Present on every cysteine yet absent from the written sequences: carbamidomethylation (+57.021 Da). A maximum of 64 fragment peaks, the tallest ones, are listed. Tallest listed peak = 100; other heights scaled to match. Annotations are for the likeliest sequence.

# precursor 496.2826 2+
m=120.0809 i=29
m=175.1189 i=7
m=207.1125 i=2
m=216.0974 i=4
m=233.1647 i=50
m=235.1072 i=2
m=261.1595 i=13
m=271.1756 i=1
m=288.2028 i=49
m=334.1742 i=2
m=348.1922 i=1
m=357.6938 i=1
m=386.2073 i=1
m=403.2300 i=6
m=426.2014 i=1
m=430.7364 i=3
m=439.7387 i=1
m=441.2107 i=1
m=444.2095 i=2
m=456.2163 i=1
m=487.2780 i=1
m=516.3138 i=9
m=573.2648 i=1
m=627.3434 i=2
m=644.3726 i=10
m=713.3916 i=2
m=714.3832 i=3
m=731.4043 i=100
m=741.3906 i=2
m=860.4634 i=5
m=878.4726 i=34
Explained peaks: 175.1189 [y(1) +R], 288.2028 [y(2) +I], 403.2300 [y(3) +D], 516.3138 [y(4) +L], 644.3726 [y(5) +Q], 731.4043 [y(6) +S], 878.4726 [y(7) +F], 439.7387 [y(7)++], 261.1595 [b(2) +IF], 348.1922 [b(3) +S], 271.1756 [y(2)-NH3], 386.2073 [y(3)-NH3], 627.3434 [y(5)-NH3], 713.3916 [y(6)-H2O], 714.3832 [y(6)-NH3], 357.6938 [y(6)-NH3++], 860.4634 [y(7)-H2O], 430.7364 [y(7)-H2O++], 233.1647 [a(2)], 487.2780 [prec-H2O++], 207.1125 [int. FS-CO], 216.0974 [int. SQ], 235.1072 [int. FS], 444.2095 [int. SQLD], 120.0809 [Imm-F]
Best match: IFSQLDIR
How sure: confident, 99%
Competing matches: none found
Theoretical neutral mass: 990.5498 Da
Error: +0.8 ppm
Matched intensity: 98%
Bonds covered: 7 of 7
Observed mass: 990.551 Da

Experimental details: Sample conditions: run type: standard. The fragmentation method was HCD. Origin: chemical peptide synthesis.